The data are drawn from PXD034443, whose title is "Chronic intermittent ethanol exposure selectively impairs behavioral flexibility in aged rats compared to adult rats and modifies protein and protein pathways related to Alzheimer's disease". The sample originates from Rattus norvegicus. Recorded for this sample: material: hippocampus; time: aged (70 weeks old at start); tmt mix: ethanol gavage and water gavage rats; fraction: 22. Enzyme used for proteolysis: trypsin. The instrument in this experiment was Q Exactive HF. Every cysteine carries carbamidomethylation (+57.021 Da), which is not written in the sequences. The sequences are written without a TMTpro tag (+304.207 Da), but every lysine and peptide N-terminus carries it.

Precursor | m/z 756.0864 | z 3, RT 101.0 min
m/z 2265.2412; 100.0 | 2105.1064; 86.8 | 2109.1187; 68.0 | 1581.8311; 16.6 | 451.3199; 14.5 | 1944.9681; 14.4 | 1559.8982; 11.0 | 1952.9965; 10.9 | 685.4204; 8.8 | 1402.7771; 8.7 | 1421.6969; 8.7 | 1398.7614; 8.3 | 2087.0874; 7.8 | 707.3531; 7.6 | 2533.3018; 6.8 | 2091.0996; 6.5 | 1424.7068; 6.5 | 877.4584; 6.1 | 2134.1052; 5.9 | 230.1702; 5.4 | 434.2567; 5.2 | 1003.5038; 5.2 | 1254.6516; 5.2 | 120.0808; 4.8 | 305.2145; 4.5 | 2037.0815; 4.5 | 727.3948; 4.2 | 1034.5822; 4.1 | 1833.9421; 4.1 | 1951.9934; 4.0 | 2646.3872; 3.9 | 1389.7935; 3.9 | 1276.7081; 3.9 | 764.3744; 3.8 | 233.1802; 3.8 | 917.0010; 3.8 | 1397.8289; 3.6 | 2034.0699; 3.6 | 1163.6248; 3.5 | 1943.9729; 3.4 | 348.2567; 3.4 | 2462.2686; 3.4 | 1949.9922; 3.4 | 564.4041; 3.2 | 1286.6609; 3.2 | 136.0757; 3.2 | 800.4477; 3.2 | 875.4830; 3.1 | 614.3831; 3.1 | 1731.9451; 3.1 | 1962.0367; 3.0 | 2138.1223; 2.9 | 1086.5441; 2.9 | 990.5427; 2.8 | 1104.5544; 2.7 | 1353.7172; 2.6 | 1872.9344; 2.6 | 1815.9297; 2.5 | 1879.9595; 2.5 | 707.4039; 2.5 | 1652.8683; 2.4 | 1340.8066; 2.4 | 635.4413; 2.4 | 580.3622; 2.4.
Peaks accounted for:
m/z 451.3199: y1 +K
m/z 614.3831: y2 +Y
m/z 685.4204: y3 +A
m/z 800.4477: y4 +D
m/z 1163.6248: y7 +E(+21.98)VL
m/z 1276.7081: y8 +L
m/z 1389.7935: y9 +I
m/z 1559.8982: y11 +GI
m/z 1731.9451: y13 +GD
m/z 917.0010: y14++ +T
m/z 434.2567: b1 +E
m/z 707.3531: b4 +TGD
m/z 764.3744: b5 +G
m/z 877.4584: b6 +I
m/z 990.5427: b7 +I
m/z 1254.6516: b9 +LE(+21.98)
m/z 1353.7172: b10 +V
m/z 1581.8311: b12 +LD
m/z 1652.8683: b13 +A
m/z 1815.9297: b14 +Y
m/z 136.0757: immonium Y
m/z 305.2145: cleaved tag
Candidate: ETGDGIILEVLDAYK and a sodium ion in place of a proton (+21.982 Da), position not fixed by the fragments, 90%
From protein: Protein piccolo (Pclo, Q9JKS6) | Protein positions: 2252-2266 | Observed mass: 2265.237 Da